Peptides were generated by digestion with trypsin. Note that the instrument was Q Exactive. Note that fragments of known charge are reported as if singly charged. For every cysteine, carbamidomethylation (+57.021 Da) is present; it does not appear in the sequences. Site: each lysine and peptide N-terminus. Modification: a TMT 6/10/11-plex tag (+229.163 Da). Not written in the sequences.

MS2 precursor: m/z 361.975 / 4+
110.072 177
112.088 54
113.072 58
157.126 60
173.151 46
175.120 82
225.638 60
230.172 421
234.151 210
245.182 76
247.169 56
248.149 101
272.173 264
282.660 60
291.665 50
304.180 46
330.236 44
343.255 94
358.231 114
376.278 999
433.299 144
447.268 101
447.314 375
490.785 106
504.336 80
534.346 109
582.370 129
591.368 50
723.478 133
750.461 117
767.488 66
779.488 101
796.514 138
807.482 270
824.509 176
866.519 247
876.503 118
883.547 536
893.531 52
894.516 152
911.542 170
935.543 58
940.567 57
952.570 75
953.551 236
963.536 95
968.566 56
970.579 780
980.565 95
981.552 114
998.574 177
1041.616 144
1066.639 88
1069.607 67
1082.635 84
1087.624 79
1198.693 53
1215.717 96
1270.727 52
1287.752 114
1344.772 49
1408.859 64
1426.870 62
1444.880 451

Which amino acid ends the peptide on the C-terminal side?
Lysine (K).

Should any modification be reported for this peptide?
None.

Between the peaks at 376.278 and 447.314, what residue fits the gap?
The spacing comes out at 71.036. That corresponds to alanine (A), residue mass 71.037.

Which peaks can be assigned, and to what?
{"Imm-R-NH3": 112.088, "intact tag": 230.172, "y1+": 376.278, "b7-H2O++": 447.268, "y2+": 447.314, "b8-H2O++": 490.785, "y3+": 534.346, "b3-NH3+": 582.370, "b5-NH3+": 750.461, "b5+": 767.488, "a6+": 796.514, "b6-NH3+": 807.482, "b6+": 824.509, "a7+": 883.547, "b7-H2O+": 893.531, "b7-NH3+": 894.516, "b7+": 911.542, "a8+": 970.579, "b8-H2O+": 980.565, "b8-NH3+": 981.552, "b8+": 998.574, "a9+": 1041.616, "b9+": 1069.607, "precursor+": 1444.880}

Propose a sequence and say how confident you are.
RGRPAGSSAK
Certainty: 98%
Next best: none found